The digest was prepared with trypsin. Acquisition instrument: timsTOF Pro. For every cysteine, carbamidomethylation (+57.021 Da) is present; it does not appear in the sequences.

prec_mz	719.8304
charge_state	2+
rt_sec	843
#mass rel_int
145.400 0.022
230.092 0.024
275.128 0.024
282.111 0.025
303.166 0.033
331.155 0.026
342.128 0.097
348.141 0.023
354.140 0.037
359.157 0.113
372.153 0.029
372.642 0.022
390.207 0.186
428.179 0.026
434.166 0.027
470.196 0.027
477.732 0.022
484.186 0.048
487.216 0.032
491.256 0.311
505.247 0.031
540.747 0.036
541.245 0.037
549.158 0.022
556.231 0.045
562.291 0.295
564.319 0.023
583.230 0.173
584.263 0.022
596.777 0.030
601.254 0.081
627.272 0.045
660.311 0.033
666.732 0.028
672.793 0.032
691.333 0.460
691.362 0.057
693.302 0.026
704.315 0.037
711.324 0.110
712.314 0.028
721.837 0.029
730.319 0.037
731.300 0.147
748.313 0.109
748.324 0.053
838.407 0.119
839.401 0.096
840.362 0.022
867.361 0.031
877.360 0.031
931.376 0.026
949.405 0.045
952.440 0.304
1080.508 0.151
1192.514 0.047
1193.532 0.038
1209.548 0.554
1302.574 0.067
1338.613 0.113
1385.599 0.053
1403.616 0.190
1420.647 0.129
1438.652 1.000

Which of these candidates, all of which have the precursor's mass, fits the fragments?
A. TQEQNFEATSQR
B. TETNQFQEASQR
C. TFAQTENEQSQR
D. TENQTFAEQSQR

A
b and y ions matched: 14 for A, 1 for B, 1 for C and 1 for D.

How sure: very strong, 99%
Annotation:
1438.652: precursor
1209.548: y10
691.333: y6
491.256: y4
952.440: y8
562.291: y5
390.207: y3
1080.508: y9
731.300: b6-NH3
838.407: y7
359.157: b3
711.324: precursor-NH3++
342.128: b3-NH3
601.254: b5
748.324: b6
1192.514: y10-NH3
541.245: y9++ iso1
730.319: b6-H2O
540.747: y9++
660.311: y11-H2O++
487.216: b4
877.360: b7
470.196: b4-NH3
331.155: a3
931.376: b8-NH3